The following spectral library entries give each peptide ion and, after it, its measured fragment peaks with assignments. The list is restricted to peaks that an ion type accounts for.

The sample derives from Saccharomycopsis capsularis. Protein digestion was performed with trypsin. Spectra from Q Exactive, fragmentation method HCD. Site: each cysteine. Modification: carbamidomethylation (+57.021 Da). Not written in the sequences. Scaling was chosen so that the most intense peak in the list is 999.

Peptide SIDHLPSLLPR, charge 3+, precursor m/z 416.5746
110.071[309] "imm. H", 112.087[58] "imm. R-NH3", 158.092[120] "y1-NH3", 173.128[999] "a2", 175.119[576] "y1", 201.123[160] "b2",
223.155[55] "internal HL-CO", 225.098[165] "internal DH-CO", 251.150[103] "internal HL", 253.092[734] "internal DH", 254.161[57] "y2-H2O", 255.144[268] "y2-NH3",
272.170[596] "y2", 298.174[68] "internal LPS", 341.714[84] "y6++", 366.178[364] "internal IDH", 385.253[245] "y3", 425.211[79] "a4",
453.206[210] "b4", 498.337[155] "y4", 538.294[133] "a5", 566.292[327] "b5", 585.370[217] "y5", 664.409[96] "y6-H2O",
682.421[526] "y6", 795.502[61] "y7"
Confidence in the match: very strong